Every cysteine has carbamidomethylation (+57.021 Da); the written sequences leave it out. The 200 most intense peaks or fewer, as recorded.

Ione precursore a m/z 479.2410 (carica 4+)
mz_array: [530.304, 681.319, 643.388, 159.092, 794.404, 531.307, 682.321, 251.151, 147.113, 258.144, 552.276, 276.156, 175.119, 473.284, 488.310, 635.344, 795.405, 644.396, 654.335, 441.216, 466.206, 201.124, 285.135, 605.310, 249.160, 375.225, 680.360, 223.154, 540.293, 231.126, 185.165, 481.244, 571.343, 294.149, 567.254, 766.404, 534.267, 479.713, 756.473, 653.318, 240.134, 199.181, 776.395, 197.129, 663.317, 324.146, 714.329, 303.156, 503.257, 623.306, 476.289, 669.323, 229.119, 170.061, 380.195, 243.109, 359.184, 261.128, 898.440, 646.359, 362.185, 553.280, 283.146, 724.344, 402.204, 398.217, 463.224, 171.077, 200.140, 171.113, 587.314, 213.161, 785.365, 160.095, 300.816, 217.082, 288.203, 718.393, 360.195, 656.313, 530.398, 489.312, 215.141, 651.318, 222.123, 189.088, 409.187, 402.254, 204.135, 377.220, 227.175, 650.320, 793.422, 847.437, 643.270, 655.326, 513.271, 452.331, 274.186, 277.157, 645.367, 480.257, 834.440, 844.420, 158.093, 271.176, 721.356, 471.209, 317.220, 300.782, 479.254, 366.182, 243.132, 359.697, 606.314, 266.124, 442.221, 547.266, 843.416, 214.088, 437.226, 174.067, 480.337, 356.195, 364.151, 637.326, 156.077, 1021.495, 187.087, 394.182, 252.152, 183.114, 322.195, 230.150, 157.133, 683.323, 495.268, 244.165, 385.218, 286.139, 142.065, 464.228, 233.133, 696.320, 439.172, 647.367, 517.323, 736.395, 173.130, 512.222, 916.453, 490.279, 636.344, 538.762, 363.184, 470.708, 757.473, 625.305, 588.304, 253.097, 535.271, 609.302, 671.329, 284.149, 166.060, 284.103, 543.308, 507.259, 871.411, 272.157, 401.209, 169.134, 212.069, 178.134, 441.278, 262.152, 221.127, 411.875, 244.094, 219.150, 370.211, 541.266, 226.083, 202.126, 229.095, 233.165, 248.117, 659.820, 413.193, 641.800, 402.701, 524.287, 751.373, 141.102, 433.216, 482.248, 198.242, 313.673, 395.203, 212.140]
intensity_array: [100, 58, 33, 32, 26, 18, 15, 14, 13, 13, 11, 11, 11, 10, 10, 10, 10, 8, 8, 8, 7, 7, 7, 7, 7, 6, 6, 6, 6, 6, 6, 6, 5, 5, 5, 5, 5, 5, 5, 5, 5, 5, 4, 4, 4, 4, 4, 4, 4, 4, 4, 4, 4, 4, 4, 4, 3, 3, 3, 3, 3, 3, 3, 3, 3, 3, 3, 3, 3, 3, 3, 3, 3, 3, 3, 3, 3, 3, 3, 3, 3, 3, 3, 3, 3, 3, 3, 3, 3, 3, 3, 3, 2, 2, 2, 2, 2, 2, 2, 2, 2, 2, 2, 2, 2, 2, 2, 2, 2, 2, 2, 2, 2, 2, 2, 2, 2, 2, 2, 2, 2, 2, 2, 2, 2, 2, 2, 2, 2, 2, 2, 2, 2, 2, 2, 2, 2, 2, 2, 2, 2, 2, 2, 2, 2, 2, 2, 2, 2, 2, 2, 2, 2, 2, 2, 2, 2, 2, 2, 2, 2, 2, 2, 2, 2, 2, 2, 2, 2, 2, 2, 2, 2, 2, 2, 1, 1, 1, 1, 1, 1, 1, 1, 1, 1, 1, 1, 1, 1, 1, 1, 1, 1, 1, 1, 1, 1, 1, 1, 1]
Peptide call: EKHLDLENNWM[Oxidation]LVEK (prob. 99%)
PTMs: oxidation on M11 | Formula: C84H132N22O27S | Matched intensity: 18% | Source protein: Adenosine kinase (Adk, Q64640) | Observed mass: 1912.935 Da | Order taken from the database: E1-K2, L4-D5
Interpreted peaks: 147.11 = y1, 159.09 = immonium W, 160.10 = immonium W isotope, 230.15 = a2, 240.13 = b2-H2O, 258.14 = b2, 276.16 = y2, 277.16 = y2 isotope, 303.16 = b5-H2O^2, 359.70 = b6-H2O^2, 360.20 = b6-NH3^2, 375.23 = y3, 395.20 = b3, 402.20 = y6-H2O^2, 433.22 = b7^2, 481.24 = b8-H2O^2, 488.31 = y4, 489.31 = y4 isotope, 490.28 = b4-H2O, 538.76 = b9-NH3^2, 547.27 = b9^2, 571.34 = y5-CH4SO, 605.31 = b5-H2O, 606.31 = b5-H2O isotope, 623.31 = b5, 635.34 = y5, 636.34 = y5 isotope, 637.33 = y10-H2O^2, 718.39 = b6-H2O, 736.40 = b6, 751.37 = y12-H2O^2, 847.44 = b7-H2O
Probably mixed in: HLETAEILGANIR/3 at m/z 479.60, with 175.12 = y1, 251.15 = b2, 288.20 = y2, 380.20 = b3, 473.28 = y4, 530.30 = y5, 552.28 = b5, 643.39 = y6, 681.32 = b6, 756.47 = y7, 794.40 = b7

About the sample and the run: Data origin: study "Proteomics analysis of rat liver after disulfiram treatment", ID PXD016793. The material is from Rattus norvegicus. The sample: strain: Sprague-Dawley; material: liver; treatment: disulfiram; dose: 100 mg/kg body weight; medium: standard diet; time: 12 weeks. Protein digestion was performed with trypsin. For these measurements the instrument was Q Exactive and fragmentation was done by HCD.